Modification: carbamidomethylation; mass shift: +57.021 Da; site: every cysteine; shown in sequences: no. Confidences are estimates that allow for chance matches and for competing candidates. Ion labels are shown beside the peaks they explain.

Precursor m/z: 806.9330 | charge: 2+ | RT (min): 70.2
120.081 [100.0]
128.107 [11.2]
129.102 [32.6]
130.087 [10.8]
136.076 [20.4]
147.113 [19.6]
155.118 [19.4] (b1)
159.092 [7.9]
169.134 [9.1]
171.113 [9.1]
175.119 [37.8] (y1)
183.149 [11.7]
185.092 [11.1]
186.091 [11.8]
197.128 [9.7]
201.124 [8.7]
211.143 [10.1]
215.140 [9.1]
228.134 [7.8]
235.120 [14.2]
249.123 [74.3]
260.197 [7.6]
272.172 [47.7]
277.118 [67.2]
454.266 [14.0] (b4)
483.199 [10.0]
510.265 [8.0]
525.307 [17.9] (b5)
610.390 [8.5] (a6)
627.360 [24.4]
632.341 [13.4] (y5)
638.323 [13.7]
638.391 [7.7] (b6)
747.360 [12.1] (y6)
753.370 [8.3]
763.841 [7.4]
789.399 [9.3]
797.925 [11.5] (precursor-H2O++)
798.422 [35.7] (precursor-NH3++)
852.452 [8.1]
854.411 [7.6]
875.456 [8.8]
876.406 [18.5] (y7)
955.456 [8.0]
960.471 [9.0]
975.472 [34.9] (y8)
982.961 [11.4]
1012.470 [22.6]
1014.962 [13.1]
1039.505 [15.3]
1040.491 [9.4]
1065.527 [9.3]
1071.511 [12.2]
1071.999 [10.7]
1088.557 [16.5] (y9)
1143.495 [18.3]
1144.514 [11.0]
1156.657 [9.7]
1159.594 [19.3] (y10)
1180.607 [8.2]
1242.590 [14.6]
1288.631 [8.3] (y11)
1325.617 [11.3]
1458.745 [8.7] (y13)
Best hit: [+26.0157]-KGLEAIVEDEVTQR (likely)
Precursor neutral mass: 1611.851 Da

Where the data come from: Source organism: Mus musculus. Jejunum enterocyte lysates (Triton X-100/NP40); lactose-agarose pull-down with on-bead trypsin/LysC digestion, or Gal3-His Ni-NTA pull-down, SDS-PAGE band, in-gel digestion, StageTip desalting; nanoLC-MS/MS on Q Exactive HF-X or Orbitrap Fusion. Sample details: strain: C57BL/6; material: jejunum enterocytes. The proteins had been digested by trypsin. Fragment ions were generated by HCD.